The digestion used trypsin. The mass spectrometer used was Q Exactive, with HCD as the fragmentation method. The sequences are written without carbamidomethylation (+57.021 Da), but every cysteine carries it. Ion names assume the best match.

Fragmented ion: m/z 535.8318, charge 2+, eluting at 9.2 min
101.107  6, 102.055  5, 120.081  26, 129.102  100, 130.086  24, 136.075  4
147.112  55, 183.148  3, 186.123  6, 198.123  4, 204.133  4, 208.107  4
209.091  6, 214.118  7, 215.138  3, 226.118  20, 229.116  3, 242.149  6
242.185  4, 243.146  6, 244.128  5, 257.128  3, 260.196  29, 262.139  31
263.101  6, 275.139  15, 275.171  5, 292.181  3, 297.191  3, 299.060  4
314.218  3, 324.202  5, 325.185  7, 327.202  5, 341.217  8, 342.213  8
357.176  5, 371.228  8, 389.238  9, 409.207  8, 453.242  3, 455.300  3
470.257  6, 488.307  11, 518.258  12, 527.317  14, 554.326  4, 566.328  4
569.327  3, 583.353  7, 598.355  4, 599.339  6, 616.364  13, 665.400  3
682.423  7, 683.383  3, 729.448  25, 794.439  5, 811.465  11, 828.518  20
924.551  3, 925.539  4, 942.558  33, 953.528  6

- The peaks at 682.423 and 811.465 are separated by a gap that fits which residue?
  Spacing 129.042 -> glutamate (E), residue mass 129.043.

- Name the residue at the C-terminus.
  K, that is, lysine.

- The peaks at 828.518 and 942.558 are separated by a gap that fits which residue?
  The spacing comes out at 114.040. That corresponds to asparagine (N), residue mass 114.043.

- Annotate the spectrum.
  129.102 is y1-H2O | 147.112 is y1 | 942.558 is y8 | 260.196 is y2 | 729.448 is y6 | 130.086 is y1-NH3 | 828.518 is y7 | 226.118 is b2-NH3 | 527.317 is p-NH3++ | 616.364 is y5 | 811.465 is b7 | 488.307 is y4 | 389.238 is y3 | 342.213 is b3 | 341.217 is internal VIQ | 371.228 is y3-H2O | 214.118 is internal NV | 325.185 is b3-NH3 | 583.353 is b5 | 682.423 is b6 | 186.123 is internal NV-CO | 243.146 is b2 | 101.107 is a1 | 470.257 is internal IQVE | 599.339 is y5-NH3 | 242.149 is internal IQ | 324.202 is b3-H2O | 357.176 is internal QVE | 794.439 is b7-NH3 | 327.202 is internal NVI | 102.055 is E immonium | 598.355 is y5-H2O | 242.185 is y2-H2O | 566.328 is b5-NH3 | 925.539 is y8-NH3 | 455.300 is b4 | 924.551 is b8 | 314.218 is a3 | 665.400 is b6-NH3 | 292.181 is b5++ | 229.116 is internal VE

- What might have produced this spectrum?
  KNVIQVELK
Confidence: 99%